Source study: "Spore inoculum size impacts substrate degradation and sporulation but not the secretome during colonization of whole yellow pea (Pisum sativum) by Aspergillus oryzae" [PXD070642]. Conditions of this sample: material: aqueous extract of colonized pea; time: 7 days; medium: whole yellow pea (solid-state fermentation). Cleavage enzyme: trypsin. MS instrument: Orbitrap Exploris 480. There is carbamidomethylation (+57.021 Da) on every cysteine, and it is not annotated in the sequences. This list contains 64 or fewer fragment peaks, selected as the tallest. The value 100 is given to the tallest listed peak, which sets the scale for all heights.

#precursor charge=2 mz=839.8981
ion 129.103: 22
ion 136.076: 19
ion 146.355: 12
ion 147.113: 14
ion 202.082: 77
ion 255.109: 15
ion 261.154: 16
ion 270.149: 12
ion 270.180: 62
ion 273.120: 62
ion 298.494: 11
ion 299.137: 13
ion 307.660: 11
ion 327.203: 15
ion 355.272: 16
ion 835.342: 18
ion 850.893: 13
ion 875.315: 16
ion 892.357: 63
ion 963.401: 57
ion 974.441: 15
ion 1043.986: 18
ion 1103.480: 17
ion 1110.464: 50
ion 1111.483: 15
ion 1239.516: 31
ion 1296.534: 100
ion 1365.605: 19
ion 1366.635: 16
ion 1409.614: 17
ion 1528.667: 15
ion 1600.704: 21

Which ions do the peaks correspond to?
1296.534 y12, 892.357 y8, 270.180 b3, 963.401 y9, 1110.464 y10, 1239.516 y11, 129.103 a2, 835.342 y7, 1409.614 y13, 147.113 y1

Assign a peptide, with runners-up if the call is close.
{"VGIIGEFAGGNNDQCK": "99%"}